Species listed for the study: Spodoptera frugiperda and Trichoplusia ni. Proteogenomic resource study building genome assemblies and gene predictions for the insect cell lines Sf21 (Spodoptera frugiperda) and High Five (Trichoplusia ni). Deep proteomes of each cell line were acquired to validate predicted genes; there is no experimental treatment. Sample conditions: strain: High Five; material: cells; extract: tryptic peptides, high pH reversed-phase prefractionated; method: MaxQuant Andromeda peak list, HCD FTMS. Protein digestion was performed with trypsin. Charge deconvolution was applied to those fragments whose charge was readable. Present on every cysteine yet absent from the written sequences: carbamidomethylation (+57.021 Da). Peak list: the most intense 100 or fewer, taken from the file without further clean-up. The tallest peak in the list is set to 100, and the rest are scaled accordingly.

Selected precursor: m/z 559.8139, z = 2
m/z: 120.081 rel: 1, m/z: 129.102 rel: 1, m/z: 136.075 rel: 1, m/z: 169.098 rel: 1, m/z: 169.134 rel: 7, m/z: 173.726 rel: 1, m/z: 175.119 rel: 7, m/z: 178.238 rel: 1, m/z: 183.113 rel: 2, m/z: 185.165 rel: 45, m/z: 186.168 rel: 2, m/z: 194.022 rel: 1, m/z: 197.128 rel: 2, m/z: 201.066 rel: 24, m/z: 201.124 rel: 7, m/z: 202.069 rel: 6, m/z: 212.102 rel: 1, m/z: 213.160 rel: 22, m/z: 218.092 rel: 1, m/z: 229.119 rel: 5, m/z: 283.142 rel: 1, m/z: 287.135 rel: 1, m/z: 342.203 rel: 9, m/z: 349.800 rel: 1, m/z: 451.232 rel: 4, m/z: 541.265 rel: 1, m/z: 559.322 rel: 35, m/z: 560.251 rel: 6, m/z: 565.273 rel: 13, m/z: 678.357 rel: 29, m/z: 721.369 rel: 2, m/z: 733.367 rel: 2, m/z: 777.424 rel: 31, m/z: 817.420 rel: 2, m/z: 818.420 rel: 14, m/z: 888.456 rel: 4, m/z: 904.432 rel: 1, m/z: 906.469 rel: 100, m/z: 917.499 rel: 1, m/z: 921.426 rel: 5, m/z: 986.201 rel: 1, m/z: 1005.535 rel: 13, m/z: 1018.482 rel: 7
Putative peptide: LVEVLNFER
Confidence in the match: very high
Formula: C51H83N13O15
Theoretical neutral mass: 1117.6132 Da
Error: +0.1 ppm
Intensity explained: 69%
Bond coverage: 7 of 8
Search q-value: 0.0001
Source protein: Myosin-IB isoform X1 (LOC113492074, A0A7E5VA48)
Residues: 724-732
Ions assigned: 120.081 -> imm(F), 175.119 -> y1, 185.165 -> a2, 186.168 -> a2 isotope, 201.124 -> internal VE-CO, 213.160 -> b2, 229.119 -> internal VE, 283.142 -> y4 2+, 287.135 -> y2-NH3, 342.203 -> b3, 451.232 -> y3, 565.273 -> y4, 678.357 -> y5, 777.424 -> y6, 888.456 -> y7-H2O, 906.469 -> y7, 1005.535 -> y8